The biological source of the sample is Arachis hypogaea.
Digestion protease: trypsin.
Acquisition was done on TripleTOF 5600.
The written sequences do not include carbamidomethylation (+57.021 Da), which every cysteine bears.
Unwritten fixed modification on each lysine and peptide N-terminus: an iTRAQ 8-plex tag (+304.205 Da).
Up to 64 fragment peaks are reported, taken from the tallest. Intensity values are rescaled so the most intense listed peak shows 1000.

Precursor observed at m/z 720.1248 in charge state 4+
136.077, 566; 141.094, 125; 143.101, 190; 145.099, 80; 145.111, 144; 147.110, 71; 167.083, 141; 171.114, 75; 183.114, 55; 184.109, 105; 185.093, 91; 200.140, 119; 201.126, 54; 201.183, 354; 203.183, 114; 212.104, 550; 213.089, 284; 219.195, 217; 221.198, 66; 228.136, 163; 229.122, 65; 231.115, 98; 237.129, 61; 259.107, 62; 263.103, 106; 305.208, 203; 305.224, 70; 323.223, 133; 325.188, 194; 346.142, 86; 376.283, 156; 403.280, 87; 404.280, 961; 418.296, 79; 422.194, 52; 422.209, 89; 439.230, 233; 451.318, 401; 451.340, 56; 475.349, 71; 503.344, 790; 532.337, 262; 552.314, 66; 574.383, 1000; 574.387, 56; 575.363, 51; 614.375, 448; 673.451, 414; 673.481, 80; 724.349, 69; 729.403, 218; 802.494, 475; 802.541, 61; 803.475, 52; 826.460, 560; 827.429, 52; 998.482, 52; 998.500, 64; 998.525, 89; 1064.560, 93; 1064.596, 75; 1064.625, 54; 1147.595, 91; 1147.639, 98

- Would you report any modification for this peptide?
  No modifications to list.

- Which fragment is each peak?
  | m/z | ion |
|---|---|
| 451.318 | y1+ +K |
| 614.375 | y2+ +Y |
| 729.403 | y3+ +D |
| 826.460 | y4+ +P |
| 998.500 | y6+ +GD |
| 404.280 | b1+ +V |
| 503.344 | b2+ +V |
| 574.387 | b3+ +A |
| 673.451 | b4+ +V |
| 802.494 | b5+ +E |
| 1064.596 | b7+ +FD |
| 1147.639 | b8-H2O+ |
| 376.283 | a1+ |
| 475.349 | a2+ |
| 171.114 | int(VA) |
| 212.104 | int(PN) |
| 263.103 | int(FD) |
| 325.188 | int(PNL) |
| 439.230 | int(PNLN) |
| 552.314 | int(PNLNL) |
| 136.077 | Y immonium |
| 305.208 | whole tag |

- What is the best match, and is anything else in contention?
    VVAVEFDTYPNLNLGDPDYK (prob. 99%)

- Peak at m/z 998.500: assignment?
  The m/z 998.500 peak is y6+, meaning the last 6 residues (GDPDYK), charge 1+.